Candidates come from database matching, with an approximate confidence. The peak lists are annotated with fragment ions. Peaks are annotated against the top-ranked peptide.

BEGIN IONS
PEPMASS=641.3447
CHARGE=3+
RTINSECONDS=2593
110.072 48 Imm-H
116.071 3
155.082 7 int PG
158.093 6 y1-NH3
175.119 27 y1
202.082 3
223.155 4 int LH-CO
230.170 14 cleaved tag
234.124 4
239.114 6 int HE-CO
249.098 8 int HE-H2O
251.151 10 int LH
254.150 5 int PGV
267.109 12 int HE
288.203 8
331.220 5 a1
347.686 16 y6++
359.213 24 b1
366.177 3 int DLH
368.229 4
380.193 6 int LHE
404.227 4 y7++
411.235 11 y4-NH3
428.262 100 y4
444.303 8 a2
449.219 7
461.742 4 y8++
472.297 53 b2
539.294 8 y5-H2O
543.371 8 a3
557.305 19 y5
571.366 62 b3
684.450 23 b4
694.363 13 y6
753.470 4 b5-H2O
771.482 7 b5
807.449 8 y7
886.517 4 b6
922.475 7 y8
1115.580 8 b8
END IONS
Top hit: [TMT6plex]-ELVLSN[Deamidated]NDLHEPGVR 55% or [TMT6plex]-ELVLSNN[Deamidated]DLHEPGVR 45%
Positional isomers that this scan does not fully resolve.
Protein: Ribonuclease inhibitor (Rnh1, Q91VI7); Position in protein: 169-183; Measured neutral mass: 1921.012 Da

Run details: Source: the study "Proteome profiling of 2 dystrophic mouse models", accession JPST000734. Sampled organism(s): Mus musculus. The sample: strain: C57BL/6 background; material: tibialis anterior muscle; health: mixed: healthy and Duchenne muscular dystrophy models; time: 16 weeks of age; multiplexed genotypes: wild type, mdx, mdx52 (3 mice each); fraction: IEF fraction 24. Proteolysis: trypsin. Fragmentation was carried out by HCD, with Q Exactive as the instrument.